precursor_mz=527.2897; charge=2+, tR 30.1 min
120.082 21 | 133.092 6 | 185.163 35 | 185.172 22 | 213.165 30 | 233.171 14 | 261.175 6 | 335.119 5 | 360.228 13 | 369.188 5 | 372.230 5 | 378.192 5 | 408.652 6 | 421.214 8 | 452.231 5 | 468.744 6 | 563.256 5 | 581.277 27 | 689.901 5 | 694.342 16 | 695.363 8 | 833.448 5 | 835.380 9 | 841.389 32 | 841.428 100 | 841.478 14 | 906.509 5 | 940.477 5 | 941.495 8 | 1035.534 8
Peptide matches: {"LVFLENYR": "75%", "VIFLENYR": "20%"}
Another sequence also explains some of the peaks.
Assignments (first sequence): y3 at 452.231, y4 at 581.277, y5 at 694.342, y6 at 841.428, y6++ at 421.214, y7 at 940.477, b3 at 360.228, y4-H2O at 563.256, a2 at 185.163, imm F at 120.082

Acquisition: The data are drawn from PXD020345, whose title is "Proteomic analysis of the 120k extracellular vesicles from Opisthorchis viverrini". The biological source of the sample is Opisthorchis viverrini. Vesicles from adult fluke culture medium purified by ultracentrifugation and an iodixanol gradient; trypsin shaving, sonication cargo release, Triton/SDS membrane solubilisation; in-gel digestion (5 slices); Eksigent nanoLC C18, TripleTOF 6600, positive mode, information-dependent acquisition. Experimental condition: material: 120k extracellular vesicles from adult worm excretory/secretory products; medium: RPMI 1640 with 1% glucose; extract: surface peptides (trypsin shaving). Protein digestion was performed with trypsin. MS used: TripleTOF 6600.